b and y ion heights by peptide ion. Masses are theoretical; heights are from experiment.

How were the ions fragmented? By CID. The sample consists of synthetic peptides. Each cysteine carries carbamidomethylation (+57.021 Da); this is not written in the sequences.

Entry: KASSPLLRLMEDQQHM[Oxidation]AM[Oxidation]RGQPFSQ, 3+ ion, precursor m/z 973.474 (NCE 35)
    287.171   0.01 <b3>
    349.216   0.01 <b7^2>
    374.203   0.02 <b4>
    381.177   0.01 <y3>
    410.209   0.01 <y7^2>
    427.266   0.01 <b8^2>
    471.256   0.01 <b5>
    478.230   0.34 <y4>
    483.808   0.01 <b9^2>
    519.245   0.01 <y9^2>
    549.329   0.02 <b10^2>
    584.340   0.02 <b6>
    606.288   0.01 <y5>
    613.850   0.03 <b11^2>
    661.292   0.05 <y11^2>
    663.310   0.02 <y6>
    671.363   0.19 <b12^2>
    697.424   0.03 <b7>
    725.322   0.03 <y12^2>
    735.393   0.03 <b13^2>
    789.351   0.19 <y13^2>
    799.422   0.11 <b14^2>
    819.411   0.12 <y7>
    846.865   0.16 <y14^2>
    853.525   0.11 <b8>
    867.951   0.21 <b15^2>
    911.386   0.11 <y15^2>
    941.469   0.53 <b16^2>
    966.446   0.01 <y8>
    966.609   0.01 <b9>
    976.906   0.03 <y16^2>
    976.988   0.03 <b17^2>
    1033.448   0.06 <y17^2>
    1037.483   0.13 <y9>
    1050.505   0.06 <b18^2>
    1097.650   0.06 <b10>
    1111.499   0.08 <y18^2>
    1128.556   0.06 <b19^2>
    1157.067   0.16 <b20^2>
    1184.519   0.10 <y10>
    1221.096   1.00 <b21^2>
    1224.583   0.11 <y20^2>
    1226.693   0.13 <b11>
    1269.622   0.02 <b22^2>
    1273.109   0.10 <y21^2>
    1316.625   0.06 <y22^2>
    1321.578   0.05 <y11>
    1341.719   0.38 <b12>
    1343.156   0.24 <b23^2>
    1360.141   0.14 <y23^2>
    1386.673   0.13 <b24^2>
    1395.660   0.13 <y24^2>
    1449.636   0.02 <y12>
    1469.778   0.03 <b13>
    1577.695   0.04 <y13>
    1597.837   0.04 <b14>
    1692.722   0.01 <y14>
    1734.896   0.01 <b15>
    1821.764   0.01 <y15>
    1881.931   0.01 <b16>

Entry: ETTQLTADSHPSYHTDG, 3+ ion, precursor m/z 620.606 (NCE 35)
    191.066   0.01 <y2>
    215.090   0.01 <y4^2>
    231.098   0.01 <b2>
    292.114   0.01 <y3>
    332.145   0.01 <b3>
    340.138   0.01 <y6^2>
    388.664   0.02 <y7^2>
    429.173   0.01 <y4>
    457.194   0.04 <y8^2>
    460.204   0.01 <b4>
    500.710   0.12 <y9^2>
    542.749   0.02 <b10^2>
    558.223   0.29 <y10^2>
    573.288   0.04 <b5>
    591.275   0.03 <b11^2>
    592.236   0.04 <y5>
    593.742   0.45 <y11^2>
    644.265   1.00 <y12^2>
    674.336   0.01 <b6>
    700.807   0.58 <y13^2>
    716.323   0.01 <b13^2>
    745.373   0.02 <b7>
    764.837   0.11 <y14^2>
    776.321   0.05 <y7>
    784.852   0.01 <b14^2>
    815.361   0.21 <y15^2>
    835.376   0.01 <b15^2>
    860.400   0.01 <b8>
    865.884   0.02 <y16^2>
    892.890   0.01 <b16^2>
    913.380   0.01 <y8>
    947.432   0.01 <b9>
    1000.412   0.01 <y9>
    1084.491   0.01 <b10>
    1115.439   0.01 <y10>
    1181.543   0.01 <b11>
    1287.524   0.01 <y12>

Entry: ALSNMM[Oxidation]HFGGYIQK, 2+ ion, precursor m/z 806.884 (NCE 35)
    272.160   0.01 <b3>
    275.171   0.09 <y2>
    386.203   0.05 <b4>
    388.255   0.13 <y3>
    401.173   0.01 <b7^2>
    475.248   0.03 <y8^2>
    503.218   0.01 <b9^2>
    517.244   0.10 <b5>
    531.728   0.01 <b10^2>
    548.766   0.05 <y9^2>
    551.319   0.08 <y4>
    608.340   0.14 <y5>
    613.260   0.08 <b11^2>
    614.286   0.11 <y10^2>
    664.279   0.09 <b6>
    665.362   0.61 <y6>
    669.802   0.05 <b12^2>
    671.308   0.15 <y11^2>
    714.824   1.00 <y12^2>
    733.831   0.05 <b13^2>
    771.366   0.11 <y13^2>
    801.338   0.01 <b7>
    812.430   0.25 <y7>
    948.407   0.24 <b8>
    949.489   0.67 <y8>
    1005.428   0.10 <b9>
    1062.450   0.08 <b10>
    1096.524   0.24 <y9>
    1225.513   0.26 <b11>
    1227.565   0.16 <y10>
    1338.597   0.37 <b12>
    1341.608   0.05 <y11>
    1428.640   0.05 <y12>
    1466.656   0.18 <b13>
    1541.724   0.01 <y13>

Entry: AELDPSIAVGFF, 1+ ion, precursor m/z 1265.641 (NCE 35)
    370.176   0.01 <y3>
    429.198   0.02 <b4>
    469.245   0.01 <y4>
    526.251   0.01 <b5>
    540.282   0.02 <y5>
    613.283   0.03 <b6>
    653.366   0.02 <y6>
    726.367   0.36 <b7>
    740.398   0.01 <y7>
    797.404   0.29 <b8>
    837.451   0.40 <y8>
    896.472   0.72 <b9>
    952.477   0.04 <y9>
    953.494   0.22 <b10>
    1065.562   0.04 <y10>
    1100.562   1.00 <b11>
    1194.604   0.01 <y11>

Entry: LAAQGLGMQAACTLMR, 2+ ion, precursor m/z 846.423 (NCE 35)
    256.166   0.01 <b3>
    306.159   0.06 <y2>
    384.224   0.05 <b4>
    419.243   0.05 <y3>
    441.246   0.04 <b5>
    520.291   0.15 <y4>
    541.251   0.01 <y9^2>
    554.330   0.10 <b6>
    611.351   0.04 <b7>
    626.304   0.01 <y11^2>
    654.815   0.07 <y12^2>
    680.322   0.37 <y5>
    718.844   0.23 <y13^2>
    742.392   0.12 <b8>
    751.359   0.39 <y6>
    754.363   0.36 <y14^2>
    789.881   0.04 <y15^2>
    822.396   0.39 <y7>
    870.450   0.11 <b9>
    941.487   0.17 <b10>
    950.455   0.42 <y8>
    1012.524   0.17 <b11>
    1081.495   0.23 <y9>
    1138.517   1.00 <y10>
    1172.555   0.08 <b12>
    1251.601   0.13 <y11>
    1273.603   0.05 <b13>
    1308.622   0.36 <y12>
    1386.687   0.08 <b14>
    1436.681   0.02 <y13>
    1507.718   0.01 <y14>
    1517.727   0.08 <b15>
    1578.755   0.01 <y15>

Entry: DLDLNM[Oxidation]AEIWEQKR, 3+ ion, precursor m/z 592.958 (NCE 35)
    175.119   0.01 <y1>
    216.140   0.01 <y3^2>
    229.118   0.06 <b2>
    280.661   0.01 <y4^2>
    303.214   0.01 <y2>
    344.145   0.05 <b3>
    373.701   0.01 <y5^2>
    430.243   0.01 <y6^2>
    431.272   0.01 <y3>
    457.229   0.01 <b4>
    494.764   0.01 <y7^2>
    530.283   0.02 <y8^2>
    560.315   0.01 <y4>
    571.272   0.01 <b5>
    603.800   0.02 <y9^2>
    660.822   0.23 <y10^2>
    717.364   0.19 <y11^2>
    718.308   0.03 <b6>
    746.394   0.01 <y5>
    774.877   1.00 <y12^2>
    789.345   0.01 <b7>
    801.877   0.01 <b13^2>
    859.478   0.01 <y6>
    918.387   0.01 <b8>
    988.521   0.01 <y7>
    1031.471   0.01 <b9>
    1059.558   0.01 <y8>
    1206.594   0.01 <y9>
    1217.551   0.01 <b10>
    1346.593   0.01 <b11>
    1474.652   0.01 <b12>

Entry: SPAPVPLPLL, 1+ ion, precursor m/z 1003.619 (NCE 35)
    342.239   0.43 <y3>
    353.182   0.01 <b4>
    452.250   0.16 <b5>
    455.323   0.02 <y4>
    549.303   0.02 <b6>
    552.376   1.00 <y5>
    651.444   0.02 <y6>
    662.387   0.70 <b7>
    748.497   0.50 <y7>
    759.440   0.02 <b8>
    819.534   0.25 <y8>
    872.524   0.35 <b9>
    916.587   0.03 <y9>

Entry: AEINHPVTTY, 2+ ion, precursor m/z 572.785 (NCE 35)
    182.081   0.41 <y1>
    201.087   0.13 <b2>
    283.129   0.61 <y2>
    283.140   0.61 <b5^2>
    314.171   0.07 <b3>
    359.182   0.02 <y6^2>
    381.201   0.04 <b7^2>
    384.177   0.28 <y3>
    416.203   0.06 <y7^2>
    428.214   0.08 <b4>
    431.725   0.03 <b8^2>
    482.248   0.60 <b9^2>
    483.245   0.04 <y4>
    537.267   0.18 <y9^2>
    565.273   0.28 <b5>
    580.298   0.13 <y5>
    662.326   0.03 <b6>
    717.357   0.14 <y6>
    761.394   0.96 <b7>
    831.400   0.20 <y7>
    862.442   1.00 <b8>
    944.484   0.34 <y8>
    963.489   0.86 <b9>
    1073.526   0.01 <y9>